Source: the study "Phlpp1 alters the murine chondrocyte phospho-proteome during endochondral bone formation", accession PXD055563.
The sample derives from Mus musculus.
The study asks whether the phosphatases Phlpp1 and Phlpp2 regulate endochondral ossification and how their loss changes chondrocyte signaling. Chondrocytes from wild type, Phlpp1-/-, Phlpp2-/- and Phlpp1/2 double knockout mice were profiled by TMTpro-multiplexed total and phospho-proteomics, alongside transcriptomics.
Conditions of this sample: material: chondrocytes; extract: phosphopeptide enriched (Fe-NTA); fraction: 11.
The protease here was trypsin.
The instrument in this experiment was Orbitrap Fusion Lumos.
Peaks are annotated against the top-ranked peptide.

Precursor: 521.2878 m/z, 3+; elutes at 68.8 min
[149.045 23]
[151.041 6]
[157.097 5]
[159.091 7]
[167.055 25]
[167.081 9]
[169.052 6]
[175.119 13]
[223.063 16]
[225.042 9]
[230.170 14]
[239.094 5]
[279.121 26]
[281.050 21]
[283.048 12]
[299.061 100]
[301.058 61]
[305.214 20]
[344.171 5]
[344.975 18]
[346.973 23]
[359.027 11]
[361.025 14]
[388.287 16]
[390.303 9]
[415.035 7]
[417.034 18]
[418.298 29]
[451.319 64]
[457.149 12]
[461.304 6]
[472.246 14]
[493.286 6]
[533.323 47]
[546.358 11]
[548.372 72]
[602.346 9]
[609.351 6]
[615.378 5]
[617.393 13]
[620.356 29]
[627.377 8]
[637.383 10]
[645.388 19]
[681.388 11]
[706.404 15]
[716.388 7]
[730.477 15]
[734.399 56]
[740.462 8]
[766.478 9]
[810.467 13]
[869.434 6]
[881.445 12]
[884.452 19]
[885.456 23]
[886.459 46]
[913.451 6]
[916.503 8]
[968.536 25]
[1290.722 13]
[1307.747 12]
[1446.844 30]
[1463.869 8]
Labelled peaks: 451.319 y1, 548.372 y2, 418.298 b1, 533.323 b2, 620.356 b3, 617.393 y3-98, 602.346 b3-18, 916.503 b6-98, 390.303 a1, 305.214 whole tag
Matches: {"(tmtpro)-LDSQVS(ph)PK(tmtpro)": "high"}
Elemental formula: C53[13C]14H115N12[15N]4O23P | Calculated mass: 1560.8410 Da | Matched intensity: 25% | Backbone bonds with an ion: 5 of 7 | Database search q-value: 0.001 | From protein: N-acetyltransferase ESCO1 (Esco1, Q69Z69) | Species: Mus musculus